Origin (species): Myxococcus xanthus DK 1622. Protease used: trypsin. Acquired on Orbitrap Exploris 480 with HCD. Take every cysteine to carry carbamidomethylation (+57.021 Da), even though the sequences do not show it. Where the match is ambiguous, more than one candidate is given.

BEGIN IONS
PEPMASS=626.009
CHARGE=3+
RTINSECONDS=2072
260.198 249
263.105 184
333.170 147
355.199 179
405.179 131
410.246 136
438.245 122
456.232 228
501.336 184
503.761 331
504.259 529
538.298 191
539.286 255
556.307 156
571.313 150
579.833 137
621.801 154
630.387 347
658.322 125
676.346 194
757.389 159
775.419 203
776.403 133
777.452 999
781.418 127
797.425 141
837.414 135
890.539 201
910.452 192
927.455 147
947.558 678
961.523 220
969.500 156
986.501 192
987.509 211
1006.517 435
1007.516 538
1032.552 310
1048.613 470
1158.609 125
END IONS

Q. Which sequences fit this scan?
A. QVSLQGSQTGLFEQILK - almost certain, 99%

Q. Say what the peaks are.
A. y2 = 260.198, y4 = 501.336, y5 = 630.387, y6 = 777.452, y7 = 890.539, y8 = 947.558, y9 = 1048.613, y14^2 = 781.418, b5 = 556.307, b10 = 986.501, y10-18^2 = 579.833, b4-18 = 410.246, b5-18 = 538.298, b5-17 = 539.286, internal-FEQ = 405.179, b10 isotope = 987.509

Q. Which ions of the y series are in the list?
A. y2, y4, y5, y6, y7, y8, y9 and y14.

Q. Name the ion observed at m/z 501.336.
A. Ion: y4. m/z: 501.336. Corresponds to the last 4 residues (QILK), charge 1+.

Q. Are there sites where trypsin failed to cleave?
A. No missed cleavages.